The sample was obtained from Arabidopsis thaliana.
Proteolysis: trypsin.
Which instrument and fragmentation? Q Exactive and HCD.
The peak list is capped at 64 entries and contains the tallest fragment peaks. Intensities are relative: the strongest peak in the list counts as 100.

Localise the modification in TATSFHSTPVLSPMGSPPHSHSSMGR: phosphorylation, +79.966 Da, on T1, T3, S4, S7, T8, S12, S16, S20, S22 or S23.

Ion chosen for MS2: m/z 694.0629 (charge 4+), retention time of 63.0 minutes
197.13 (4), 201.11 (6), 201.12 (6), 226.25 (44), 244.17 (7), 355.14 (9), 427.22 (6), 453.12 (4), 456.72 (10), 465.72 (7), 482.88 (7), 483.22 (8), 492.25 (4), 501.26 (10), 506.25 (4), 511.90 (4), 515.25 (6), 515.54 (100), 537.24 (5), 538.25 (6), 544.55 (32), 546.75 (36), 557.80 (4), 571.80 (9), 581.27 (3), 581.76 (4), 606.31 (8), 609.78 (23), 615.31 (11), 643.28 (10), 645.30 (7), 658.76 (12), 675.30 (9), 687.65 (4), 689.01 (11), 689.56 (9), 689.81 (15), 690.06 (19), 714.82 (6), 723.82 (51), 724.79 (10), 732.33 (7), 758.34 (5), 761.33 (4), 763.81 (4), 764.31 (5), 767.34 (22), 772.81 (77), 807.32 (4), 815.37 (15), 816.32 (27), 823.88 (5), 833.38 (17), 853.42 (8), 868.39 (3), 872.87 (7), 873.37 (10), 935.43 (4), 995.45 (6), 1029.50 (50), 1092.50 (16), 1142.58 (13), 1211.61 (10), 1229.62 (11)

What is seen for y14³⁺ at 515.54, y12²⁺ at 658.76 and y14²⁺ at 772.81 fits S16 and does not fit S12. The evidence from y10²⁺ at 546.75, y9 at 995.45 and y10 at 1092.50 fits S16 and not S20. Agreement with y10²⁺ at 546.75, y9 at 995.45 and y10 at 1092.50 is found for S16 but not for S22. Modified at S16: TATSFHSTPVLSPMGS(ph)PPHSHSSMGR.

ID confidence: firm
Peak annotations: 197.13 internal PV, 201.12 internal LS, 453.12 internal PMGS(ph), 456.72 b9-H2O²⁺, 465.72 b9²⁺, 506.25 b10-H2O²⁺, 515.25 b10²⁺, 515.54 y14³⁺, 537.24 y5, 544.55 y15³⁺, 546.75 y10²⁺, 571.80 b11²⁺, 581.27 y11-H3PO4²⁺, 581.76 y11-H3PO4²⁺+i, 606.31 b12-H2O²⁺, 609.78 y12-H3PO4²⁺, 615.31 b12²⁺, 645.30 b6, 658.76 y12²⁺, 675.30 y13-H3PO4²⁺, 689.56 prec-H2O⁴⁺, 689.81 prec-NH3⁴⁺, 690.06 prec-NH3⁴⁺+i, 723.82 y14-H3PO4²⁺, 732.33 b7, 761.33 y7, 763.81 y14-H2O²⁺, 764.31 y14-H2O²⁺+i, 767.34 y15-H3PO4²⁺, 772.81 y14²⁺, 807.32 y15-H2O²⁺, 815.37 b8-H2O, 816.32 y15²⁺, 823.88 y16-H3PO4²⁺, 833.38 b8, 872.87 y16²⁺, 873.37 y16²⁺+i, 995.45 y9, 1029.50 b10, 1092.50 y10, 1142.58 b11, 1211.61 b12-H2O, 1229.62 b12